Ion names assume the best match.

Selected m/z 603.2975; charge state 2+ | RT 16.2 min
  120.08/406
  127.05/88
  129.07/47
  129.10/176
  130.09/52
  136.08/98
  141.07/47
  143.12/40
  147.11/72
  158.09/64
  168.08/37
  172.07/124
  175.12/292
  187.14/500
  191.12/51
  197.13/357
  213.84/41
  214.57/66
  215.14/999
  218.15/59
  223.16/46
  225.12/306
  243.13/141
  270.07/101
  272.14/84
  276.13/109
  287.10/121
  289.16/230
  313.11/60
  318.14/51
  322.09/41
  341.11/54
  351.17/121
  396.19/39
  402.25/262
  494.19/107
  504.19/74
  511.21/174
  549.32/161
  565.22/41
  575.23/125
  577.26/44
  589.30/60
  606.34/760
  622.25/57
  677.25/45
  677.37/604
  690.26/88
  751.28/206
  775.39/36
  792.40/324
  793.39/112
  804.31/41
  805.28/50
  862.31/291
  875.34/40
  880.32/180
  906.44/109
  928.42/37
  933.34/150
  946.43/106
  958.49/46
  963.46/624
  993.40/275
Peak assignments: y1 +R = 175.12, y2 +N = 289.16, y3 +I = 402.25, y4 +F = 549.32, y5 +G = 606.34, y6 +A = 677.37, y7 +D = 792.40, y8 +N = 906.44, y9 +G = 963.46, b2 +EL = 243.13, y1-NH3 = 158.09, y2-NH3 = 272.14, y5-NH3 = 589.30, y9-NH3 = 946.43, b2-H2O = 225.12, b4-H2O = 396.19, b5-H2O = 511.21, a2 = 215.14, int AG = 129.07, int GN = 172.07, int AGF = 276.13, int GND = 287.10, Imm-F = 120.08
Candidate sequences: {"ELGNDAGFINR": "very high"}
Modified residues: none; Chemical formula: C51H80N16O18; Bond coverage: 9 of 10; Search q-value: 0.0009; Precursor neutral mass: 1204.580 Da; Stretches of unproven order: E1-L2

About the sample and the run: Enzyme: trypsin. Setup: Q Exactive HF, HCD.